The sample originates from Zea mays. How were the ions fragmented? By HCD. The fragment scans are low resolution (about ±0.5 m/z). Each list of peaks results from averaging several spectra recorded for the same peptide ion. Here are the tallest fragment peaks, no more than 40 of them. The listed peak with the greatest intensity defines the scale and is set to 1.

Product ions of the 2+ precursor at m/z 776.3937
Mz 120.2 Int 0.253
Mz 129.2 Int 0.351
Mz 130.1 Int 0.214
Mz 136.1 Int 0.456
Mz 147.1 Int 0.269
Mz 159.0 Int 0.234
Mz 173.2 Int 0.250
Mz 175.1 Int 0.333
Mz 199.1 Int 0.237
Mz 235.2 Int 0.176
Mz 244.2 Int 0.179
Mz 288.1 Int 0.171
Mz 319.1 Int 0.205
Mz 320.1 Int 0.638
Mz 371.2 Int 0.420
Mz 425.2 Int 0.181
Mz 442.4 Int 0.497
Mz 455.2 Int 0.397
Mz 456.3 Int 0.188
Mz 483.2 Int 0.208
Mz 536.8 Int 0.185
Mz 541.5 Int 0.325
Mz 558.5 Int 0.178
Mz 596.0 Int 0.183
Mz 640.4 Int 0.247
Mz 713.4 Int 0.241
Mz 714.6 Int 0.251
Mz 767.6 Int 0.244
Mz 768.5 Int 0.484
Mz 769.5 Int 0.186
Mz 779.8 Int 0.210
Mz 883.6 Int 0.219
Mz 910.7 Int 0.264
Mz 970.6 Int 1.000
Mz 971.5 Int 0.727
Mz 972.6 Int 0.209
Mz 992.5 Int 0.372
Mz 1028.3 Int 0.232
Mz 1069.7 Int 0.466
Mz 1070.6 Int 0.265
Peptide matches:
1. FGDYVSDQVVAPVR (very strong)
Mods: none
Calculated mass: 1550.7729 Da
Matched intensity: 59%
Fragment annotation:
Mz 120.2 Int 0.253 ?
Mz 129.2 Int 0.351 ?
Mz 130.1 Int 0.214 ?
Mz 136.1 Int 0.456 immonium Y
Mz 147.1 Int 0.269 ?
Mz 159.0 Int 0.234 ?
Mz 173.2 Int 0.250 ?
Mz 175.1 Int 0.333 y1
Mz 199.1 Int 0.237 ?
Mz 235.2 Int 0.176 ?
Mz 244.2 Int 0.179 ?
Mz 288.1 Int 0.171 ?
Mz 319.1 Int 0.205 ?
Mz 320.1 Int 0.638 b3
Mz 371.2 Int 0.420 y3
Mz 425.2 Int 0.181 y4-NH3
Mz 442.4 Int 0.497 y4
Mz 455.2 Int 0.397 a4
Mz 456.3 Int 0.188 ?
Mz 483.2 Int 0.208 b4
Mz 536.8 Int 0.185 ?
Mz 541.5 Int 0.325 y5
Mz 558.5 Int 0.178 ?
Mz 596.0 Int 0.183 ?
Mz 640.4 Int 0.247 y6
Mz 713.4 Int 0.241 ?
Mz 714.6 Int 0.251 ?
Mz 767.6 Int 0.244 precursor-H2O 2+
Mz 768.5 Int 0.484 y7
Mz 769.5 Int 0.186 y7 M+1
Mz 779.8 Int 0.210 ?
Mz 883.6 Int 0.219 y8
Mz 910.7 Int 0.264 ?
Mz 970.6 Int 1.000 y9
Mz 971.5 Int 0.727 y9 M+1
Mz 972.6 Int 0.209 ?
Mz 992.5 Int 0.372 ?
Mz 1028.3 Int 0.232 ?
Mz 1069.7 Int 0.466 y10
Mz 1070.6 Int 0.265 y10 M+1